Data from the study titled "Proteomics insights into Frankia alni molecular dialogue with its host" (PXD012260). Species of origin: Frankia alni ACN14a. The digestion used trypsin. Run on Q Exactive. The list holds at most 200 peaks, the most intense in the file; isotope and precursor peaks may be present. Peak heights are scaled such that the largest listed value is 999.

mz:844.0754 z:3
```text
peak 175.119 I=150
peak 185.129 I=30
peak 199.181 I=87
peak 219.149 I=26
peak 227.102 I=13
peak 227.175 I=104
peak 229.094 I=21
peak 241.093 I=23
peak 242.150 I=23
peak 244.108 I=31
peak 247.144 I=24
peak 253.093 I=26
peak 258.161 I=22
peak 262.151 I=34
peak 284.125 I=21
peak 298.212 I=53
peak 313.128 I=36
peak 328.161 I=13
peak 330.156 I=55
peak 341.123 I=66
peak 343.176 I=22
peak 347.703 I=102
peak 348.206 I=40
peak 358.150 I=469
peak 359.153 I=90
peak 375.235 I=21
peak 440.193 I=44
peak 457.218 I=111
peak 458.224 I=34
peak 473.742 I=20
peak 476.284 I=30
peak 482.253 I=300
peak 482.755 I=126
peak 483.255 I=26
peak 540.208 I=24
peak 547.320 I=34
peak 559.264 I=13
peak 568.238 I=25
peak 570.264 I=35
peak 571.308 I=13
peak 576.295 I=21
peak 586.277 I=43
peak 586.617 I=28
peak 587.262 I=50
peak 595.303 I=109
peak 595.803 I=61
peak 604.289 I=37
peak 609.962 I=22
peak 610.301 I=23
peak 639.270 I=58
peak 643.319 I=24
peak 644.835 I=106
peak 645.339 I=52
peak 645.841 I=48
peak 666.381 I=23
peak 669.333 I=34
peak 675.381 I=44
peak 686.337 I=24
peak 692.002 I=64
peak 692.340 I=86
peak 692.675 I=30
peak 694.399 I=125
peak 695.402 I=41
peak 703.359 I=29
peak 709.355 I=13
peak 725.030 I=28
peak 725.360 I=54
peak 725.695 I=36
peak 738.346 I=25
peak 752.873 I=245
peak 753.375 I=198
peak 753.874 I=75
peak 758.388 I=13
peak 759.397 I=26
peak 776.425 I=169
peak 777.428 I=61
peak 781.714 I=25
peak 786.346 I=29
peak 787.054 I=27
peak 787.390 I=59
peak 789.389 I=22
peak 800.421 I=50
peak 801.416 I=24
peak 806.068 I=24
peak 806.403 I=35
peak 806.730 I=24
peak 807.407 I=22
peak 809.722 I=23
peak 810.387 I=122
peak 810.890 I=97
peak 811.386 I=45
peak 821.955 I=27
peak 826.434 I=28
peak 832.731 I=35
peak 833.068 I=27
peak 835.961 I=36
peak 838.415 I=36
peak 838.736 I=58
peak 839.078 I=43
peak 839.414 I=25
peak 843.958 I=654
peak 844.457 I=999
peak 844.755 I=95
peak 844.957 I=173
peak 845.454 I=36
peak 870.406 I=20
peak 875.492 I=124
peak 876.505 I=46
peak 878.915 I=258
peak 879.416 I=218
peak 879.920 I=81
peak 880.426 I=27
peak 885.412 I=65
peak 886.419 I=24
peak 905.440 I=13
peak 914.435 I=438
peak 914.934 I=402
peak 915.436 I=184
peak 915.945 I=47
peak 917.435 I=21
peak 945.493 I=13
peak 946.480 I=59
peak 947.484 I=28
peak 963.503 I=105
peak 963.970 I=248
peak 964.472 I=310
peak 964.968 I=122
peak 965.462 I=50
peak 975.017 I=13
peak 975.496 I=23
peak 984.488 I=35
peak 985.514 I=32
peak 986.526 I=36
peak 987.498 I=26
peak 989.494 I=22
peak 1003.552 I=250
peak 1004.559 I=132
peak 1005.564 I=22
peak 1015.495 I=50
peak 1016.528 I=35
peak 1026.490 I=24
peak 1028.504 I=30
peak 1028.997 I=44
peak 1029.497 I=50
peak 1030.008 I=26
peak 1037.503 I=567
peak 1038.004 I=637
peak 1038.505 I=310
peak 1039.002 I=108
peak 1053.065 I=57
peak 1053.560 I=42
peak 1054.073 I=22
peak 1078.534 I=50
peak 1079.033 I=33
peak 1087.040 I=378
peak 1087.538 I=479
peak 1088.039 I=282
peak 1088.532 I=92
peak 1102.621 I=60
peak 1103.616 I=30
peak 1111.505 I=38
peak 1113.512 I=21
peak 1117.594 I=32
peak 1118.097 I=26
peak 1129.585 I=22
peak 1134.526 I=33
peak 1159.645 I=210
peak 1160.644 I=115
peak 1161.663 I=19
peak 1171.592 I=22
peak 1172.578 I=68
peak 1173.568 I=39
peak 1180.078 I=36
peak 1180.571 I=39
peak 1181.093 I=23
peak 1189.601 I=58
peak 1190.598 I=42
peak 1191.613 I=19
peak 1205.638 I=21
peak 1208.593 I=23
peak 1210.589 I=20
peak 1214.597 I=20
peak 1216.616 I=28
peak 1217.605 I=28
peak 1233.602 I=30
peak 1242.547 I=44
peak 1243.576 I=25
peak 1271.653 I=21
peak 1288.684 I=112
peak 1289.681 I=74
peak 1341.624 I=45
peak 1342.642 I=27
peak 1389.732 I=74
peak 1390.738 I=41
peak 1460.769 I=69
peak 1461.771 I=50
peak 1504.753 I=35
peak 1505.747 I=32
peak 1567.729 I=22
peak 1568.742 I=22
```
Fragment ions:
  175.119 y1
  219.149 internal-VF-CO
  227.102 internal-PE
  244.108 internal-GW
  247.144 internal-VF
  253.093 internal-HD
  284.125 internal-EPG
  330.156 a3
  341.123 b3-NH3
  343.176 internal-GWV
  347.703 y5^2
  348.206 y5^2 M+1
  358.150 b3
  359.153 b3 M+1
  440.193 b4-NH3
  457.218 b4
  458.224 b4 M+1
  473.742 y8-NH3^2
  482.253 y8^2
  482.755 y8^2 M+1
  483.255 y8^2 M+2
  576.295 a5
  586.277 b5-H2O
  587.262 b5-NH3
  595.303 y10^2
  595.803 y10^2 M+1
  604.289 b5
  644.835 y11^2
  645.339 y11^2 M+1
  645.841 y11^2 M+2
  686.337 b6-NH3
  694.399 y5
  695.402 y5 M+1
  703.359 b6
  709.355 y12^2
  725.030 y19^3
  725.360 y19^3 M+1
  725.695 y19^3 M+2
  752.873 y13^2
  753.375 y13^2 M+1
  753.874 y13^2 M+2
  787.054 y20^3
  787.390 y20^3 M+1
  810.387 y14^2
  810.890 y14^2 M+1
  811.386 y14^2 M+2
  870.406 y15-NH3^2
  878.915 y15^2
  879.416 y15^2 M+1
  879.920 y15^2 M+2
  880.426 y15^2 M+3
  905.440 y16-H2O^2
  914.435 y16^2
  914.934 y16^2 M+1
  915.436 y16^2 M+2
  915.945 y16^2 M+3
  945.493 y8-H2O
  946.480 y8-NH3
  947.484 y8-NH3 M+1
  963.503 y8
  963.970 y17^2
  964.472 y17^2 M+1
  964.968 y17^2 M+2
  965.462 y17^2 M+3
  1026.490 b9
  1028.504 y18-H2O^2
  1028.997 y18-NH3^2
  1029.497 y18-NH3^2 M+1
  1037.503 y18^2
  1038.004 y18^2 M+1
  1038.505 y18^2 M+2
  1039.002 y18^2 M+3
  1078.534 y19-NH3^2
  1079.033 y19-NH3^2 M+1
  1087.040 y19^2
  1087.538 y19^2 M+1
  1088.039 y19^2 M+2
  1088.532 y19^2 M+3
  1113.512 b10
  1171.592 y10-H2O
  1172.578 y10-NH3
  1180.078 y20^2
  1180.571 y20^2 M+1
  1189.601 y10
  1190.598 y10 M+1
  1208.593 y21^2
  1242.547 b11
  1271.653 y11-NH3
  1341.624 b12
  1504.753 y13
  1505.747 y13 M+1
  1567.729 b14
  1568.742 b14 M+1
First choice: NGWVFVAHDSEVPEPGDYVTRR - confident
PTMs: none
Calculated monoisotopic mass: 2529.2037 Da
Mass error: +0.3 ppm
Intensity explained: 61%
Protein match: Dioxygenase hydroxylase component alpha subunit (FRAAL3402, Q0RKB2)
Location: 45-66
Protein's organism: Frankia alni
Neutral mass: 2529.204 Da
Residues whose order the peaks leave open: P13-E14, P15-D17, Y18-R21
Apparently also in the isolation window: LLATEGVQVTQATLSR, charge 2, m/z 843.98; its peaks: b2 227.175, y2 262.151, b3 298.212, y3 375.235, y4 476.284, y5 547.320, y6 675.381, y7 776.425, y8 875.492, y9 1003.552, y10 1102.621, y11 1159.645, y12 1288.684, y13 1389.732, y14 1460.769